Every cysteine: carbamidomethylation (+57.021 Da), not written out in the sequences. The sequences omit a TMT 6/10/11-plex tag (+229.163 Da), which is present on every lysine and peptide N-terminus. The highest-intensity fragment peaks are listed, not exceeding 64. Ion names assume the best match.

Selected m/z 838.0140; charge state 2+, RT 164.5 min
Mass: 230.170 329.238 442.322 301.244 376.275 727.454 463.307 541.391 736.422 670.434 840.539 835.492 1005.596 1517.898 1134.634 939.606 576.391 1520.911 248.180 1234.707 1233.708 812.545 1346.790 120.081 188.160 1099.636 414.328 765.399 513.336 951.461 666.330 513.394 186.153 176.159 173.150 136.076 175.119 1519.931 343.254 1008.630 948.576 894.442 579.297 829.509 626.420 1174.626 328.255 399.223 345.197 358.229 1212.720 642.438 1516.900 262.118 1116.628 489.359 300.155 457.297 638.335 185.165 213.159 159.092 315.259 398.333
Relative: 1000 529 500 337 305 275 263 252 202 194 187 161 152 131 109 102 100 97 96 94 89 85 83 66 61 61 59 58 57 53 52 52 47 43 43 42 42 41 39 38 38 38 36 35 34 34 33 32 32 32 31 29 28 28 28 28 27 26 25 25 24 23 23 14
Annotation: tag ion = 230.170, b1 = 329.238, b2 = 442.322, a1 = 301.244, y1 = 376.275, b5 = 727.454, y2 = 463.307, b3 = 541.391, y4 = 736.422, b4 = 670.434, b6 = 840.539, y5 = 835.492, y7 = 1005.596, y8 = 1134.634, b7 = 939.606, y3 = 576.391, y9 13C = 1234.707, y9 = 1233.708, a6 = 812.545, y10 = 1346.790, b8 = 1099.636, a2 = 414.328, a3 = 513.394, y6 = 948.576, precursor-NH3²⁺ = 829.509, int LVEG = 399.223, b9 = 1212.720, a4 = 642.438, y8-H2O = 1116.628, int EGI = 300.155, int LV-CO = 185.165, int LV = 213.159
Best match: VLVEGIVCISK
Confidence: very strong
Lower-ranked matches: none close
Modified residues: only the fixed ones | Calculated monoisotopic mass: 1674.0156 Da | Explained intensity: 79% | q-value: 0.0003 | Precursor neutral mass: 1674.013 Da | Stretches of unproven order: none

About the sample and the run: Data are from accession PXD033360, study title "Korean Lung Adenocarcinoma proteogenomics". The origin of the sample is Homo sapiens. Recorded for this sample: material: lung tissue; clinical group: never-smoker lung adenocarcinoma without EGFR or ALK alteration; extract: tryptic peptides, high-pH reversed-phase fraction, global proteome; fraction: 22. The protease here was trypsin. Acquisition details: instrument Q Exactive, fragmentation HCD.